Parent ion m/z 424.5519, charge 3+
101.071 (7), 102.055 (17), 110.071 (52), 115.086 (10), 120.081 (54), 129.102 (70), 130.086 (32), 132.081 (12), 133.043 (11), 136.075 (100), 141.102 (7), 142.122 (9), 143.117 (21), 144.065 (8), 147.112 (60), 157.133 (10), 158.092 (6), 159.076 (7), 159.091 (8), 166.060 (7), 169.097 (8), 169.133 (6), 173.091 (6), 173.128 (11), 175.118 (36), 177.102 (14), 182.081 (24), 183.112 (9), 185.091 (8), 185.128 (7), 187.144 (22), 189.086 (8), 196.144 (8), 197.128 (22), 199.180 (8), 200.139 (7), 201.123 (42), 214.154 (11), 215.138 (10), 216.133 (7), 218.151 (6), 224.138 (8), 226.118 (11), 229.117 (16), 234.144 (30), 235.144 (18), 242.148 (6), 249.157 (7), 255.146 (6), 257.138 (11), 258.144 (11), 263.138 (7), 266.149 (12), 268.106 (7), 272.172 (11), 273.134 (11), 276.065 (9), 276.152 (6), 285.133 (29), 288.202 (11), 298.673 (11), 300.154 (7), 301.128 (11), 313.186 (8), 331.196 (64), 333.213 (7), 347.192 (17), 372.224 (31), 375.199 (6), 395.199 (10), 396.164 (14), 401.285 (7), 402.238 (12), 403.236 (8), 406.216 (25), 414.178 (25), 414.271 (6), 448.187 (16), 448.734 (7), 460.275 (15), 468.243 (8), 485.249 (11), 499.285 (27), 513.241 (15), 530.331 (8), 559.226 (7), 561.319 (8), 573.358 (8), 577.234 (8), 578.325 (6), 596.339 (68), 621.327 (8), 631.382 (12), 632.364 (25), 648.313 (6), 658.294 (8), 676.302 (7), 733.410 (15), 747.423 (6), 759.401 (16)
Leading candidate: VEFHYPPAPSK
P(correct): 99%
Mods: none
Monoisotopic mass: 1270.6346 Da
Precursor mass error: -0.6 ppm
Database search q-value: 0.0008
Organism: Homo sapiens
Observed mass: 1270.634 Da
Annotated peaks: E immonium = 102.055, H immonium = 110.071, F immonium = 120.081, y1-H2O = 129.102, y1-NH3 = 130.086, Y immonium = 136.075, internal PA-CO = 141.102, y1 = 147.112, internal PA = 169.097, internal PS = 185.091, a2 = 201.123, y2-H2O = 216.133, b2 = 229.117, y2 = 234.144, internal FH-CO = 257.138, internal PPA = 266.149, internal HY-CO = 273.134, internal FH = 285.133, y6++ = 298.673, internal HY = 301.128, y3-H2O = 313.186, y3 = 331.196, internal EFH-H2O = 396.164, y4 = 402.238, internal EFH = 414.178, y8++ = 448.734, a4 = 485.249, y5 = 499.285, b4 = 513.241, internal EFHY = 577.234, y6-H2O = 578.325, y6 = 596.339, a5 = 648.313, b5-H2O = 658.294, b5 = 676.302, y7 = 759.401

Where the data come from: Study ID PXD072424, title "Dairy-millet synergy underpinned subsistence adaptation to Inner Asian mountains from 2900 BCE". The sample was taken from Homo sapiens. Protein cleavage by trypsin. The instrument used was Q Exactive HF.